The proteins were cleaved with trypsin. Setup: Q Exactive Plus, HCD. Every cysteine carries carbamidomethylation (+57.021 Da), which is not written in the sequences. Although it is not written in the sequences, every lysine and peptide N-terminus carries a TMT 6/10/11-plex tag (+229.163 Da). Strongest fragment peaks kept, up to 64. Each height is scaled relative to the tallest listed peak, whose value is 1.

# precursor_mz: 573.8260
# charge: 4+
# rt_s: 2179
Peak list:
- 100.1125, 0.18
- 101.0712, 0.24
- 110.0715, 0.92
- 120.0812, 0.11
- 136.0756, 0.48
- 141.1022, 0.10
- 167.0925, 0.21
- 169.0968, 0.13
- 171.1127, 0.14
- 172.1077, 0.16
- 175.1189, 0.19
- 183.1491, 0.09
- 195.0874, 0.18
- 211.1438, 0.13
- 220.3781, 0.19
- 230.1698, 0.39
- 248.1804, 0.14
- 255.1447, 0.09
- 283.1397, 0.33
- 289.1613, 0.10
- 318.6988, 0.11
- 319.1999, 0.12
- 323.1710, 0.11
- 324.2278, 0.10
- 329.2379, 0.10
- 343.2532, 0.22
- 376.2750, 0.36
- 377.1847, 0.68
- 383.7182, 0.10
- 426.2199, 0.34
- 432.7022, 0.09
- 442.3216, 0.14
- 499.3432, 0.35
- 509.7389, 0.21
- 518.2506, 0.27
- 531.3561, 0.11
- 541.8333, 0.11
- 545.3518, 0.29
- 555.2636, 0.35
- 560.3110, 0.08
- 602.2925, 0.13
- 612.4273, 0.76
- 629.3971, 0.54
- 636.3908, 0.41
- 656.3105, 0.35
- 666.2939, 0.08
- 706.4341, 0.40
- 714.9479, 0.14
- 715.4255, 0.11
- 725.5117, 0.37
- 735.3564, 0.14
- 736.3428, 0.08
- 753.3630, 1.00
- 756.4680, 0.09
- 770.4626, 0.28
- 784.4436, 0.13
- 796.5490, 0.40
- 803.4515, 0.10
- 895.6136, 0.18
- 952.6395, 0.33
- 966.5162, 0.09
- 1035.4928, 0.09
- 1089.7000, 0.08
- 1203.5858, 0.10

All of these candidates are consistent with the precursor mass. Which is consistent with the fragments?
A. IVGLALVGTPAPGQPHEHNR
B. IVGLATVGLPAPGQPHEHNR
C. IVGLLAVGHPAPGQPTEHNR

Candidate C. Count the b and y ions that match: 11 for A, 8 for B and 24 for C.

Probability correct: 0.99
Fragment matches: y6 (753.3630) | imm H (110.0715) | b4 (612.4273) | y6^2+ (377.1847) | b11^2+ (629.3971) | b13^2+ (706.4341) | b6 (796.5490) | intact tag (230.1698) | b5 (725.5117) | b3 (499.3432) | y4 (555.2636) | y5 (656.3105) | y3 (426.2199) | b8 (952.6395) | internal PGQ (283.1397) | b9^2+ (545.3518) | b14^2+ (770.4626) | y9^2+ (518.2506) | imm Q (101.0712) | b1 (343.2532) | internal GH-CO (167.0925) | y9-NH3^2+ (509.7389) | y1 (175.1189) | b7 (895.6136) | internal GH (195.0874) | y6-H2O (735.3564) | b2 (442.3216) | internal GL (171.1127) | y11^2+ (602.2925) | internal PA (169.0968) | internal PAPG (323.1710) | y2 (289.1613) | internal PA-CO (141.1022) | y11 (1203.5858) | y19-H2O^2+ (966.5162) | y7-NH3^2+ (432.7022) | y9 (1035.4928) | b9 (1089.7000) | y6-NH3 (736.3428)